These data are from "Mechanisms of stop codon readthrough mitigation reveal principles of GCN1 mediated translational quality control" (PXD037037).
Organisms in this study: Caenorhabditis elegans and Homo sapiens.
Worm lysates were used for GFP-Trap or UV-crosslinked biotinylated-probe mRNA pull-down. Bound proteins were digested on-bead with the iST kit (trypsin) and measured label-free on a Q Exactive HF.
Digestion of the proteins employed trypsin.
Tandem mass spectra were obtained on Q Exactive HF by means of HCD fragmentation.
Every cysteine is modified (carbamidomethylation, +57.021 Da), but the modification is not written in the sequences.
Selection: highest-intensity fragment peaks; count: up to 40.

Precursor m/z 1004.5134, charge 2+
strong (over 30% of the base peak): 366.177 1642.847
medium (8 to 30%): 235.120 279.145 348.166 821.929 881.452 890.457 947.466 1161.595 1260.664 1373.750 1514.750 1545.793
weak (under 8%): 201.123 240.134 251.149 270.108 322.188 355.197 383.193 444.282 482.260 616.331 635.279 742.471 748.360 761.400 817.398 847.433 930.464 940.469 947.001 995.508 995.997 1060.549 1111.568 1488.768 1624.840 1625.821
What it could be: {"DIHPGDLVTIGECR(cit)PLSK": "30%"}
Interpreted peaks: 1642.847 = y15; 366.177 = b3; 348.166 = b3-H2O; 821.929 = y15++; 1161.595 = y10; 881.452 = y16-H2O++; 947.466 = y8; 1373.750 = y12; 1545.793 = y14; 235.120 = internal-HP; 1260.664 = y11; 761.400 = y6; 635.279 = b6; 1060.549 = y9; 383.193 = internal-PGDL; 251.149 = internal-IH; 847.433 = b8; 270.108 = internal-PGD; 947.001 = y17++; 995.997 = precursor-NH3++; 995.508 = precursor-H2O++; 1488.768 = y13; 1624.840 = y15-H2O; 748.360 = b7; 482.260 = internal-PGDLV; 1625.821 = y15-NH3; 930.464 = b9-H2O; 444.282 = y4; 201.123 = a2